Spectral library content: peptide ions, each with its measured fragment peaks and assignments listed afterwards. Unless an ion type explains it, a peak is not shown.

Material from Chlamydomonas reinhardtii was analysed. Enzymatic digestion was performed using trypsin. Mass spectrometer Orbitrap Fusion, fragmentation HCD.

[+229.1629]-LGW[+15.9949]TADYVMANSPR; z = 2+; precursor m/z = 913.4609
  230.170 = 100 cleaved tag
  937.458 = 88 y8
  904.456 = 77 prec-H2O^2
  343.254 = 70 b1
  889.461 = 70 b6
  1483.661 = 56 y13
  400.275 = 51 b2
  315.259 = 43 a1
  1052.517 = 42 b7
  1408.628 = 38 y12-H2O
  255.145 = 36 y2-NH3
  1151.595 = 33 b8
  1123.525 = 27 y10
  272.172 = 20 y2
  175.118 = 19 y1
  1224.564 = 19 y11
  1282.634 = 19 b9
  1353.669 = 16 b10
  359.202 = 13 y3
  1426.648 = 12 y12
  1467.702 = 11 b11
  675.322 = 11 y6
  602.348 = 11 b3
  136.076 = 10 Imm-Y
  703.399 = 10 b4
Estimated probability: 99%

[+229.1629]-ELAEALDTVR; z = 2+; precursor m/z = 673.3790
  230.171 = 100 cleaved tag
  987.559 = 47 y9
  971.538 = 36 b7
  375.234 = 35 y3
  175.119 = 27 y1
  743.418 = 21 b5
  1072.570 = 18 b8
  331.216 = 17 a1
  874.464 = 16 y8
  359.215 = 16 b1
  472.302 = 12 b2
  969.539 = 12 y9-H2O
  856.506 = 11 b6
  970.530 = 10 y9-NH3
  1171.652 = 10 b9
Estimated probability: 99%